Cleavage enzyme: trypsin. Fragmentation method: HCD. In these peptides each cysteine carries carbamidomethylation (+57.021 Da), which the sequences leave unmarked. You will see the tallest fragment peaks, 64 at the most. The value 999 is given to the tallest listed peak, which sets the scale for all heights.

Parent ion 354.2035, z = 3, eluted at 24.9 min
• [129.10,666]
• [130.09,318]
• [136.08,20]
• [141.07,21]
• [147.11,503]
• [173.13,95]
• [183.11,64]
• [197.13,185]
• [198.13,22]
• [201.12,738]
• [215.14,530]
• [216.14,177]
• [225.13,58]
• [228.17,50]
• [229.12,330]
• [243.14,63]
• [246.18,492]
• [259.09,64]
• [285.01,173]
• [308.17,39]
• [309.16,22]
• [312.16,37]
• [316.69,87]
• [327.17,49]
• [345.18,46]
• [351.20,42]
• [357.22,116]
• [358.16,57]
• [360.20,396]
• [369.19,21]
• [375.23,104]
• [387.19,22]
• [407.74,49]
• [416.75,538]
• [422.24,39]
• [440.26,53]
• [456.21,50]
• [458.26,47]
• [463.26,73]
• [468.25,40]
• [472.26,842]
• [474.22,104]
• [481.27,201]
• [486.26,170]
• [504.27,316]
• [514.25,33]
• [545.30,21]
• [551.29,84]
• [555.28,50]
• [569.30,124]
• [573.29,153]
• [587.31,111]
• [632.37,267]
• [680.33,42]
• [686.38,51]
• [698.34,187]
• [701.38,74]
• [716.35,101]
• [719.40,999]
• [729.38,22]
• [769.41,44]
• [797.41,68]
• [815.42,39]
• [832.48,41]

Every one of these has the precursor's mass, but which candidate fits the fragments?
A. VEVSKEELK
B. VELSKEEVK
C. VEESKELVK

VELSKEEVK (B). Looking at matched b and y ions, we get 5 for A, 14 for B and 9 for C.

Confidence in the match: very high, 99%
Fragment matches:
129.10,y1-H2O+
130.09,y1-NH3+
147.11,y1+
198.13,int(SK-H2O)
201.12,a2+
215.14,int(EL-CO)
216.14,int(SK)
225.13,int(EL-H2O)
228.17,y2-H2O+
229.12,b2+
243.14,int(EL)
246.18,y2+
259.09,int(EE)
308.17,y5-NH3++
316.69,y5++
327.17,int(SKE-H2O)
345.18,int(SKE)
351.20,y6-H2O++
357.22,y3-H2O+
358.16,int(EEV)
360.20,y6++
375.23,y3+
387.19,int(KEE)
407.74,y7-H2O++
416.75,y7++
458.26,int(ELSK)
472.26,y8-H2O++
474.22,int(SKEE)
481.27,y8++
486.26,y4-H2O+
504.27,y4+
632.37,y5+
686.38,b6+
701.38,y6-H2O+
719.40,y6+
797.41,b7-H2O+
815.42,b7+
832.48,y7+